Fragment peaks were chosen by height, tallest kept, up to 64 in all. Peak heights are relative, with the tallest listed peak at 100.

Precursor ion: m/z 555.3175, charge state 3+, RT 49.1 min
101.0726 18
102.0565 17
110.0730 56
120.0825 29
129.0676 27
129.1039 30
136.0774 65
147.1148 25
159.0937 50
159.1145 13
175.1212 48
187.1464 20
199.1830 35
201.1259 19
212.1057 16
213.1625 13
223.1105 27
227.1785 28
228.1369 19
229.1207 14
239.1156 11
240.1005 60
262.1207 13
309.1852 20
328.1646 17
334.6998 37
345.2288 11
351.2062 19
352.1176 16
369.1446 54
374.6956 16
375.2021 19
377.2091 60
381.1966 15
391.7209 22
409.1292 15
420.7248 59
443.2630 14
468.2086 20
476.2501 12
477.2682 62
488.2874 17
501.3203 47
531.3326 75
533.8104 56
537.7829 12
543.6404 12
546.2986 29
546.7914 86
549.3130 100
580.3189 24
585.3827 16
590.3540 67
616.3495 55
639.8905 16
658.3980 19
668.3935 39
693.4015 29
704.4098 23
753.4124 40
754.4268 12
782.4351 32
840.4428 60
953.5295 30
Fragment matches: y1 = 175.1212; y3 = 345.2288; y5 = 501.3203; y6 = 616.3495; y7 = 753.4124; y7^2 = 377.2091; y8 = 840.4428; y8^2 = 420.7248; y9 = 953.5295; y9^2 = 477.2682; y10^2 = 533.8104; y11^2 = 590.3540; y12^2 = 639.8905; y13^2 = 704.4098; b2-H2O = 239.1156; b2-NH3 = 240.1005; b3-NH3 = 369.1446; b5-H2O = 580.3189; b6-H2O = 693.4015; a1 = 101.0726; precursor-H2O^3 = 549.3130; internal LL-CO = 199.1830; internal LS = 201.1259; internal VL = 213.1625; internal LL = 227.1785; internal EV = 229.1207; imm E = 102.0565; imm H = 110.0730
Plausible peptides:
1) QQEVLLLSHDGVGLR: 0.99
Modifications: none | Mass error: +15.2 ppm | Intensity explained: 55% | Cleavages seen: 11 of 14 | From protein: DNA topoisomerase 4 subunit A (parC, A0AB35FX52) | Position in protein: 655-669 | Species: Leuconostoc gelidum

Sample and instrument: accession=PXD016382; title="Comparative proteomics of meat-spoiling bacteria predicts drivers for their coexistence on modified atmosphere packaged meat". Recorded for this sample: material: bacterial cells; medium: meat simulation medium; time: exponential growth phase. Digestion of the proteins employed trypsin. Measured on Q Exactive HF-X (HCD).